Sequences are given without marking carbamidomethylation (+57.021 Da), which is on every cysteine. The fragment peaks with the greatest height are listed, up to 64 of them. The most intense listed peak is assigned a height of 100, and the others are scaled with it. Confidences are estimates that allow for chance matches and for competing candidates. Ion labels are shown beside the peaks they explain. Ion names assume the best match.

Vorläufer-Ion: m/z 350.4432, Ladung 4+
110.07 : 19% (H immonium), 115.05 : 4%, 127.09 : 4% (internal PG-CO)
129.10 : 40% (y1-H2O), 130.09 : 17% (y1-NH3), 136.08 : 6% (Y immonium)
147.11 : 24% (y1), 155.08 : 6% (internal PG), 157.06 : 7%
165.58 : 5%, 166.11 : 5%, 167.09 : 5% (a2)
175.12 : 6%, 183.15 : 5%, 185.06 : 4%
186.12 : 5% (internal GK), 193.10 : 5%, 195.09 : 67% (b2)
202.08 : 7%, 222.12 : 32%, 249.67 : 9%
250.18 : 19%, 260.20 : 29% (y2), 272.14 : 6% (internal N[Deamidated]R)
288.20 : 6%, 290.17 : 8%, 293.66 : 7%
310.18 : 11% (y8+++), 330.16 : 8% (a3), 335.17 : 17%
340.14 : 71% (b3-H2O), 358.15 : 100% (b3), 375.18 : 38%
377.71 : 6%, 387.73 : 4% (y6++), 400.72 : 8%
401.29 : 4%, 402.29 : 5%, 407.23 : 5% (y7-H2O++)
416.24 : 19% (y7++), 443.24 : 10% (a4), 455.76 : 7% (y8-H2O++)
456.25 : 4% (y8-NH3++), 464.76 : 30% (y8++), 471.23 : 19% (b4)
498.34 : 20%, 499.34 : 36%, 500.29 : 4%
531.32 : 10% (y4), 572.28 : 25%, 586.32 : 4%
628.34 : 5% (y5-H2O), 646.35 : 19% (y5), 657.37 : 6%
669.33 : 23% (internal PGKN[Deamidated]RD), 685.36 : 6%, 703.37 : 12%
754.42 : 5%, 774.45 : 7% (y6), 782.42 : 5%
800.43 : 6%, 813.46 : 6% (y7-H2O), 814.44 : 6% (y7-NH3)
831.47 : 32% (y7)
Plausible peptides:
#1 HGYIPGKN[Deamidated]RDLK, probability 0.99
Modifications: deamidation on N8 | Elemental formula: C62H99N19O18 | Calculated mass: 1397.7415 Da | Protein's organism: Homo sapiens

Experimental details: Taxonomy: Homo sapiens. Experimental condition: clinical group: histologically normal; time: adult; material: urinary bladder; extract: basic reversed-phase peptide fractionation; method: basic reversed-phase fractionation, LTQ Orbitrap Elite; fraction: 23. The digestion used trypsin. For these spectra the fragmentation method was HCD.